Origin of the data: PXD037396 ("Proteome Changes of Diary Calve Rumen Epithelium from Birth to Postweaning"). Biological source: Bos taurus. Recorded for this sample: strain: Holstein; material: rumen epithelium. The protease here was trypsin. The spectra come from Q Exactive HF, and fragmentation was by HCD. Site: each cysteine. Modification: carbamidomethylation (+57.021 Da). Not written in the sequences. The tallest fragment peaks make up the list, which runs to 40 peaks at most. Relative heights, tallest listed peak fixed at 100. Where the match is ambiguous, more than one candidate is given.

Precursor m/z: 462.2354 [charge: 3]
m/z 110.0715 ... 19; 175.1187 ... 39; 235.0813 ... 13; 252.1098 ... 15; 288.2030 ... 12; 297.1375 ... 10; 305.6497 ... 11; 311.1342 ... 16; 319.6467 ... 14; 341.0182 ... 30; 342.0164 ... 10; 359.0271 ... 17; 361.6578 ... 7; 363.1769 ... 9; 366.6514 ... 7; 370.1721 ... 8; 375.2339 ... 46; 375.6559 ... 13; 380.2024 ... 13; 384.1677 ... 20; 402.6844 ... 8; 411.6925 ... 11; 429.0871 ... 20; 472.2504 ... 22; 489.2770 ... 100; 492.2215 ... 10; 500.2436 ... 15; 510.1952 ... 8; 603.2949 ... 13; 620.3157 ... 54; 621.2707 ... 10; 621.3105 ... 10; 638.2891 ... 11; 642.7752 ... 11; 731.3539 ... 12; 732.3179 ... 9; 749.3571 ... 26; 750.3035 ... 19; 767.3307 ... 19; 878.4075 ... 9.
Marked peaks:
175.1187 y(1)
288.2030 y(2)
380.2024 b(3)
638.2891 b(5)
319.6467 b(5)²⁺
767.3307 b(6)
384.1677 b(6)²⁺
363.1769 b(3)-NH3
492.2215 b(4)-NH3
311.1342 b(5)-NH3²⁺
750.3035 b(6)-NH3
375.6559 b(6)-NH3²⁺
510.1952 internal-NHEE
110.0715 Imm-H
Proposed sequence: KNHEEEMKALR
Confidence in the match: 0.99
PTMs: none; Molecular formula: C57H97N19O19S; Theoretical neutral mass: 1383.6929 Da; Precursor error: -6.1 ppm; Share of listed intensity explained: 31%; Cleavages seen: 5 of 10; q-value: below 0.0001; Measured neutral mass: 1383.684 Da